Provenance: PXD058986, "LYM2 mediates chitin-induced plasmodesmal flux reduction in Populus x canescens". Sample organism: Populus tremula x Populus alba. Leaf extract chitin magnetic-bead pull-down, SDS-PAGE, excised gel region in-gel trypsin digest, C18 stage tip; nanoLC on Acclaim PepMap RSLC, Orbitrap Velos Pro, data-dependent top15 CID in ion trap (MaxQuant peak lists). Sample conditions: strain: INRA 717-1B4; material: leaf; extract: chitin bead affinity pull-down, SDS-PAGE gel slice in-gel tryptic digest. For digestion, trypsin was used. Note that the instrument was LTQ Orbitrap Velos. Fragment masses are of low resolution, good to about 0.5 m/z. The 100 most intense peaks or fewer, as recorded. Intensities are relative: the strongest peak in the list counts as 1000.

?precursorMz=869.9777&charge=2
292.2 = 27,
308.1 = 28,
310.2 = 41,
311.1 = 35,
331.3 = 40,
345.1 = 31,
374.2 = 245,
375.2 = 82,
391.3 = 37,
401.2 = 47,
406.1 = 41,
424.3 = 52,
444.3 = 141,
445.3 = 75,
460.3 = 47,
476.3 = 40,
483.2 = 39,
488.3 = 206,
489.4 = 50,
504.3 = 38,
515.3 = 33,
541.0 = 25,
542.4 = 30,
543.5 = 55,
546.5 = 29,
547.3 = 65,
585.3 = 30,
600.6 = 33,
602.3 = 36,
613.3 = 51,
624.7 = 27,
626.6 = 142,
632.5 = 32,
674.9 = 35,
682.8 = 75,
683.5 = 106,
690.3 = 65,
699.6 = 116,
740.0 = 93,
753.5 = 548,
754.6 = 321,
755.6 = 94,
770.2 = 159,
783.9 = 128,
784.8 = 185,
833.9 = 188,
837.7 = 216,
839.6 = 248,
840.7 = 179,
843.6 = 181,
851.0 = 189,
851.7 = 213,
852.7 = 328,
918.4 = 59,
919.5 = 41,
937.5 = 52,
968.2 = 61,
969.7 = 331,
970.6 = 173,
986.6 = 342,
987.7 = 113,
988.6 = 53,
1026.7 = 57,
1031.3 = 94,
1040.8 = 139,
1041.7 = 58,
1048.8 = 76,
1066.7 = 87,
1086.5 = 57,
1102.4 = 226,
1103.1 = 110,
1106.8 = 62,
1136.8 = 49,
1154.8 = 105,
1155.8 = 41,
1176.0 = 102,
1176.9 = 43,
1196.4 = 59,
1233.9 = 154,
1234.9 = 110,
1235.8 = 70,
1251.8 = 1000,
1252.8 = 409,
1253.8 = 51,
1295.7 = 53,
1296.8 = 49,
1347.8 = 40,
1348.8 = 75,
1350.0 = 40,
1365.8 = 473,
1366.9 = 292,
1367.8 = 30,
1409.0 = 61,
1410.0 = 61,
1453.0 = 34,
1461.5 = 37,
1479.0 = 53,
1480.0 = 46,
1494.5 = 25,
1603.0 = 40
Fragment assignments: y12 = 1251.8, y7 = 753.5, y13 = 1365.8, y12 13C = 1252.8, b9 = 986.6, y9 = 969.7, y7 13C = 754.6, y13 13C = 1366.9, b3 = 374.2, b4 = 488.3, y9 13C = 970.6, y12-H2O = 1233.9, y12^2+ = 626.6, y4 = 444.3, y10 = 1040.8, b6 = 699.6, b9 13C = 987.7, y12-H2O 13C = 1234.9, y13^2+ = 683.5, y11 = 1154.8, y14^2+ = 740.0, b3 13C = 375.2, y13-NH3 = 1348.8, y10 13C = 1041.7, y5 = 543.5, b12 = 1295.7, b4 13C = 489.4, y11-H2O = 1136.8, b12 13C = 1296.8, a4 = 460.3, y11 13C = 1155.8, y13-H2O = 1347.8, y13-NH3 13C = 1350.0, y3 = 331.3, b5 = 585.3
Plausible peptides:
1. M[Oxidation]LINPNATDPLVLGVR - secure
Mods: oxidation on M1 | Calculated mass: 1737.9447 Da | Bond coverage: 10 of 15